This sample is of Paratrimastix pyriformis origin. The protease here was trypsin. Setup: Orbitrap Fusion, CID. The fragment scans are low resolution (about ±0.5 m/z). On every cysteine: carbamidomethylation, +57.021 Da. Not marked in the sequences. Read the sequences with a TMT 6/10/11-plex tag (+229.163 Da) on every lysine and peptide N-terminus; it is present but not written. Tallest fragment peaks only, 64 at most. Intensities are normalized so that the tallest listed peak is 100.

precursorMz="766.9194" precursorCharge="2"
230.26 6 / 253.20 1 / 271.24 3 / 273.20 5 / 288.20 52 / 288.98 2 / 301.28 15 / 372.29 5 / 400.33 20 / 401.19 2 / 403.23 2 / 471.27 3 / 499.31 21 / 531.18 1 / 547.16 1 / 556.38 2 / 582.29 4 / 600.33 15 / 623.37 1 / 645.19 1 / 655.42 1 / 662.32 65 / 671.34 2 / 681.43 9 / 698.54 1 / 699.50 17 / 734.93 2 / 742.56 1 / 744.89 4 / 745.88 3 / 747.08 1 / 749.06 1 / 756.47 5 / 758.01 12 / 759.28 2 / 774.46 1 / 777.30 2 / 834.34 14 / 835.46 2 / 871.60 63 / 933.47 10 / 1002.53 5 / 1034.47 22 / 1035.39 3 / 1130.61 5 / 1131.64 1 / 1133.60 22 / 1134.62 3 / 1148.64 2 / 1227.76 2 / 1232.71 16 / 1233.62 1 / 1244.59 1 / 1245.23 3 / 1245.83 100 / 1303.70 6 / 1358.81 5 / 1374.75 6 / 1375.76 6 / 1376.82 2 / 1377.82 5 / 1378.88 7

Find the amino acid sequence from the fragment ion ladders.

The neutral mass of the precursor (m/z 766.9194, 2+) is 1531.824 Da.

Series: y; read from: C-terminus; start: water plus a proton (19.018):
y2 288.20: +269.18 = a mass that would fit L/I + R
y3 403.23: +115.03 = D
y5 662.32: +259.09 = a mass that would fit C(+57.02) + V, or M + Q
y6 777.30: +114.98 = D
y7 834.34: +57.04 = G
y8 933.47: +99.13 = V
y9 1034.47: +101.00 = T
y10 1133.60: +99.13 = V
y11 1232.71: +99.11 = V
From the final y ion to the whole peptide (MH+): 300.12 = A with the terminal +229.16

b ladder as read from the N-terminus, with a proton (1.007) as the base:
b1 301.28: +300.27 = A with the terminal +229.16
b2 400.33: +99.05 = V
b3 499.31: +98.98 = V
b4 600.33: +101.02 = T
b5 699.50: +99.17 = V
b6 756.47: +56.97 = G
b7 871.60: +115.13 = D
b8 1002.53: +130.93 = M
b9 1130.61: +128.08 = Q
b10 1245.83: +115.22 = D
b11 1358.81: +112.98 = L/I
From the last b ion to the whole peptide (MH+, less water): 156.01 = R

With a calculated mass of 1531.823 Da, AVVTVGDMQDIR is the matched peptide. These steps cannot tell L from I.

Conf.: secure, 99%
Fragment matches:
- 1245.83: b10
- 662.32: y5
- 871.60: b7
- 288.20: y2
- 1133.60: y10
- 1034.47: y9
- 499.31: b3
- 400.33: b2
- 699.50: b5
- 1232.71: y11
- 301.28: b1
- 600.33: b4
- 834.34: y7
- 758.01: parent-H2O^2
- 933.47: y8
- 681.43: b5-H2O
- 1130.61: b9
- 756.47: b6
- 273.20: a1
- 1002.53: b8
- 372.29: a2
- 1358.81: b11
- 582.29: b4-H2O
- 1134.62: y10+i
- 271.24: y2-NH3
- 1035.39: y9+i
- 471.27: a3
- 1227.76: b10-H2O
- 777.30: y6
- 401.19: b2+i
- 835.46: y7+i
- 403.23: y3
- 1233.62: y11+i
- 1131.64: b9+i